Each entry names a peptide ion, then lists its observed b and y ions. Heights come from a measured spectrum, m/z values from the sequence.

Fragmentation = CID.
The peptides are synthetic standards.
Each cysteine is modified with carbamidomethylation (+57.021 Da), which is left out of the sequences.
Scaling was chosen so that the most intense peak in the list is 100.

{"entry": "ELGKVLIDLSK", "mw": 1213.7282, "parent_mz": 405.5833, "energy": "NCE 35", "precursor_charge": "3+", "mz_array": [231.632,234.145,243.134,288.174,344.716,347.229,377.247,394.250,458.297,462.256,486.808,491.303,575.340,688.424], "intensity_array": [8,5,1,31,10,11,2,22,2,67,32,2,100,4], "annotation": ["y4^2+","y2","b2","y5^2+","y6^2+","y3","b7^2+","y7^2+","y8^2+","y4","y9^2+","b9^2+","y5","y6"]}

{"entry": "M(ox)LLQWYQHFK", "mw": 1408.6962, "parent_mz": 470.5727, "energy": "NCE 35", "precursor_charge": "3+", "mz_array": [261.127,294.181,361.685,374.211,431.240,454.724,518.754,559.299,575.296,632.303,722.362,908.441], "intensity_array": [7,7,11,7,4,7,15,19,100,22,7,4], "annotation": ["b2","y2","y5^2+","b3","y3","y6^2+","y7^2+","y4","y8^2+","b9^2+","y5","y6"]}

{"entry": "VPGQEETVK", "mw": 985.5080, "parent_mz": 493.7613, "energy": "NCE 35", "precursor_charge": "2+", "mz_array": [197.128,347.229,444.227,476.271,605.314,790.394,840.410,887.447], "intensity_array": [2,1,100,2,2,11,2,4], "annotation": ["b2","y3","y8^2+","y4","y5","y7","b8","y8"]}

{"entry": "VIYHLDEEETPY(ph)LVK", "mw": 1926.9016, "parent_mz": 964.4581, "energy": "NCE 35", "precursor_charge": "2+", "mz_array": [359.265,513.282,529.744,602.295,626.366,663.814,699.348,741.393,776.850,785.329,800.395,841.871,858.382,870.436,891.405,914.924,929.438,999.478,1058.481,1128.521,1187.523,1229.568,1302.550,1415.634,1552.693,1569.651,1682.735,1715.756,1781.803], "intensity_array": [5,28,7,4,38,2,100,33,59,14,47,9,78,58,5,71,9,27,9,39,11,53,58,41,7,8,7,2,9], "annotation": ["y3","b4","y8^2+","y4","b5","b11^2+","y5","b6","y12^2+","b12^2+","y6","b13^2+","y13^2+","b7","b14^2+","y14^2+","y7","b8","y8","b9","y9","b10","y10","y11","y12","b12","b13","y13","b14"]}

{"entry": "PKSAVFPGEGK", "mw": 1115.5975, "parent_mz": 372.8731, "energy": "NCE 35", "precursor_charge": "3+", "mz_array": [147.113,204.134,226.155,242.150,244.129,315.684,317.663,333.177,364.211,367.198,384.224,390.198,446.232,457.243,483.293,485.753,487.251,510.280,630.361,634.320], "intensity_array": [2,9,7,4,100,26,21,1,11,3,1,11,1,10,11,2,97,2,25,4], "annotation": ["y1","y2","b2","b5^2+","y5^2+","b6^2+","y6^2+","y3","b7^2+","y7^2+","b4","y4","y9^2+","b9^2+","b5","b10^2+","y5","y10^2+","b6","y6"]}

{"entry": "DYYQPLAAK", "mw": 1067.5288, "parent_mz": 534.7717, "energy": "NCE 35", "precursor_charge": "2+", "mz_array": [218.150,279.098,289.187,395.727,442.161,477.258,499.324,570.219,627.382,780.356,790.446,851.393,922.430], "intensity_array": [6,34,6,28,26,8,64,18,40,4,100,12,6], "annotation": ["y2","b2","y3","y7^2+","b3","y8^2+","y5","b4","y6","b6","y7","b7","b8"]}

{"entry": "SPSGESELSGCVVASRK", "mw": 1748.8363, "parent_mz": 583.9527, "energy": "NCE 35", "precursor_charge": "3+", "mz_array": [185.092,272.124,280.679,329.146,330.214,390.246,410.229,438.740,458.188,461.283,482.256,538.798,545.220,560.352,603.319,646.835,659.420,674.263,711.356,739.867,783.383,787.347,802.373,819.451,831.909,876.472,1091.431,1190.499], "intensity_array": [5,2,2,2,2,3,2,3,5,8,10,14,5,11,6,38,5,4,9,55,100,3,3,1,5,1,2,1], "annotation": ["b2","b3","y5^2+","b4","y6^2+","y3","y7^2+","y8^2+","b5","y4","y9^2+","y10^2+","b6","y5","y11^2+","y12^2+","y6","b7","y13^2+","y14^2+","y15^2+","b8","b16^2+","y7","y16^2+","y8","b11","b12"]}

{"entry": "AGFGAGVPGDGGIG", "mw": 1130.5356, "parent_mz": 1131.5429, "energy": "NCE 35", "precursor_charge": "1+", "mz_array": [560.283,572.267,671.336,728.357,799.394,829.384,856.416,886.405,943.427,1003.484,1056.511], "intensity_array": [4,100,3,3,2,7,5,3,3,3,28], "annotation": ["b7","y7","y8","y9","y10","b10","y11","b11","b12","y12","b13"]}